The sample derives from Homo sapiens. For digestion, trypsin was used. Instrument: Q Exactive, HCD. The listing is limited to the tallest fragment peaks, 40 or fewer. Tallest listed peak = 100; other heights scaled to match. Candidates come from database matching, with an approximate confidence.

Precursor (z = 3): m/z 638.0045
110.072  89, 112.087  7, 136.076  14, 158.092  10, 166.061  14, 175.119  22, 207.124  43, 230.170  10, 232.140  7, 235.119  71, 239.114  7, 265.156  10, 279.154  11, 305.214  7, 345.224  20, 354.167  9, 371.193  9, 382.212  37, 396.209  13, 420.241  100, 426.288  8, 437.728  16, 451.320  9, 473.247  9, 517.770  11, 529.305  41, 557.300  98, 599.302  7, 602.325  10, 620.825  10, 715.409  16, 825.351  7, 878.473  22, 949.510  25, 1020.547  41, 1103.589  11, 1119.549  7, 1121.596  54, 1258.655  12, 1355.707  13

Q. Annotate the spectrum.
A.
175.119 y1
232.140 y2
345.224 y3
602.325 y5
715.409 y6
878.473 y7
949.510 y8
1020.547 y9
1121.596 y10
1258.655 y11
1355.707 y12
420.241 b1
557.300 b2
279.154 b2^2
396.209 b4^2
517.770 b7^2
599.302 b8^2
158.092 y1-NH3
1103.589 y10-H2O
620.825 y11-H2O^2
437.728 b5-H2O^2
473.247 b6-H2O^2
529.305 a2
207.124 HP-CO internal
235.119 HP internal
239.114 HT internal
371.193 LQE internal
110.072 imm. H
112.087 imm. R-NH3
136.076 imm. Y
305.214 tag ion

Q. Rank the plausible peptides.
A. [TMTpro]-DHPHTAAYLQELGR [confident]

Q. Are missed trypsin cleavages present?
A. No site was missed.